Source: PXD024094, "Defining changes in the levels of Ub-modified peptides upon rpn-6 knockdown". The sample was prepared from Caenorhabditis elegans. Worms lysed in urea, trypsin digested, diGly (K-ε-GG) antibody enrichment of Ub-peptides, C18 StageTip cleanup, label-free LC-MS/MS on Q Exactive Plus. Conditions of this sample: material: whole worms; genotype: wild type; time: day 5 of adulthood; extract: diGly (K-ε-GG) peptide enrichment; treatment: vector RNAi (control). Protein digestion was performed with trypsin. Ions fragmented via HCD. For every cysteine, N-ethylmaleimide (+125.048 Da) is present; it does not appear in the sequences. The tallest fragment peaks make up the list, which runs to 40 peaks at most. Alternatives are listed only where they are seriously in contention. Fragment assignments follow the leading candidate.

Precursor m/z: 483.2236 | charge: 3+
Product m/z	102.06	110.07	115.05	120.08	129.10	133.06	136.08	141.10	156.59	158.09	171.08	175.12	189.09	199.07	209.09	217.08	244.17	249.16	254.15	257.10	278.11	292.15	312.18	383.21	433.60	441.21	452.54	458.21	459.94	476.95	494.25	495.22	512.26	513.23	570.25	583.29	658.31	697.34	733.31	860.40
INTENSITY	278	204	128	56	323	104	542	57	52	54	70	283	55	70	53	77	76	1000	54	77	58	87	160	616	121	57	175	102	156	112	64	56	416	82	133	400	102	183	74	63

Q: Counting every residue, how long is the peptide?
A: Residue count: 11.

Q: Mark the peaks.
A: 175.12 [y1+]; 312.18 [y2+]; 156.59 [y2++]; 383.21 [y3+]; 512.26 [y4+]; 583.29 [y5+]; 292.15 [y5++]; 697.34 [y6+]; 860.40 [y7+]; 495.22 [y8++]; 217.08 [b2+]; 158.09 [y1-NH3+]; 494.25 [y4-H2O+]; 199.07 [b2-H2O+]; 441.21 [b3-H2O+]; 570.25 [b4-H2O+]; 733.31 [b5-H2O+]; 102.06 [a1+]; 189.09 [a2+]; 278.11 [internal YN]; 110.07 [immonium H]; 136.08 [immonium Y]

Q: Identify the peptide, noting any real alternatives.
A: ESK(gg)EYNAEAHR
Estimated probability: 0.99